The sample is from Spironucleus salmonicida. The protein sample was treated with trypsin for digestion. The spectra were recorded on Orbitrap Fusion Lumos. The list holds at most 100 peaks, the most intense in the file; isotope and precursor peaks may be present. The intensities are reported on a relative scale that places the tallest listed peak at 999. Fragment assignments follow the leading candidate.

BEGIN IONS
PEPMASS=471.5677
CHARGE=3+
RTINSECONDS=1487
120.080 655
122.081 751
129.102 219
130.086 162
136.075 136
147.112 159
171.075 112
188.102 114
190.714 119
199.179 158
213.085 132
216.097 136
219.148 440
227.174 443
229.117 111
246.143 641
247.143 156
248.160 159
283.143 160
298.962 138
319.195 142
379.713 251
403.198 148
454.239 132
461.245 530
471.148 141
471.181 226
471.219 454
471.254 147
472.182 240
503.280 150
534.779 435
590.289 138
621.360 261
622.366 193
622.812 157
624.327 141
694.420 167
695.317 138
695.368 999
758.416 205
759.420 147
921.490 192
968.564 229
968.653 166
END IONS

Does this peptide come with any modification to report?
Yes. Modification list: oxidation on M8.

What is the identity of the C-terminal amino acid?
K (lysine).

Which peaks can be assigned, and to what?
147.112 y1 +K | 248.160 y2 +T | 621.360 y5 +LM(ox)L | 758.416 y6 +H | 379.713 y6 2+ | 921.490 y7 +Y | 461.245 y7 2+ | 534.779 y8 2+ +F | 216.097 b2 +NT | 129.102 y1-H2O | 130.086 y1-NH3 | 694.420 y6-CH4SO | 590.289 y9-H2O 2+ | 188.102 a2 | 120.080 imm. F | 136.075 imm. Y | 622.366 y5 13C | 759.420 y6 13C

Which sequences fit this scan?
NTEFYHLM(ox)LTK
ID confidence: 99%

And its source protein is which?
Uncharacterized protein (SS50377_16846, V6LRR9), residues 239 to 249.